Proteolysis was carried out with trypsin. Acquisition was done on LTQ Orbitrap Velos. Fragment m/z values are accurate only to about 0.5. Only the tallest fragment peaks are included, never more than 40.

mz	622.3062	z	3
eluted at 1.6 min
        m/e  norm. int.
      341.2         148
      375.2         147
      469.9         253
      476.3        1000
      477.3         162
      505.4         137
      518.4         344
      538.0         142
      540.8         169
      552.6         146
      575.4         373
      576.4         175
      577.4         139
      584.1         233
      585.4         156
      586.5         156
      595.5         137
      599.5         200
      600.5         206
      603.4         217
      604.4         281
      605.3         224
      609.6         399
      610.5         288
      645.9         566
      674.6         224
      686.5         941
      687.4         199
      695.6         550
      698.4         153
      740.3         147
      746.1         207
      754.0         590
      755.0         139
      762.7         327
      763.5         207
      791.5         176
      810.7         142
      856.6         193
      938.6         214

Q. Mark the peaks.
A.
y3 +EAR 375.2
y4 +T 476.3
y5 +V 575.4
y7 +DT 791.5
y8 +M(+15.99) 938.6
y8(2+) 469.9
y9(2+) +A 505.4
y10(2+) +A 540.8
y14(2+) 762.7
b3 +LNI 341.2
b5 +PM(+15.99) 585.4
b6 +L 698.4
b8 +SA 856.6
b10(2+) +AM(+15.99) 538.0
b11(2+) +D 595.5
b12(2+) +T 645.9
b13(2+) +V 695.6
b14(2+) +T 746.1
b11-H2O(2+) 586.5
b13-H2O(2+) 686.5
b15(2+) or y15-H2O(2+) 810.7
y4 13C 477.3
y5 13C 576.4

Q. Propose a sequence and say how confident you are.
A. LNIPM(+15.99)LSAAM(+15.99)DTVTEAR
Confidence: 0.99
Could also be: nothing close

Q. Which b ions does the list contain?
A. b3, b5, b6, b8, b10, b11, b12, b13 and b14.

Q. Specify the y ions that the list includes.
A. y3, y4, y5, y7, y8, y9, y10 and y14.

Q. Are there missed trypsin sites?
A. Missed cleavages: none.

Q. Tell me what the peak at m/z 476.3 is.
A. Peak m/z 476.3 -> y4: the last 4 residues (TEAR), charge 1+.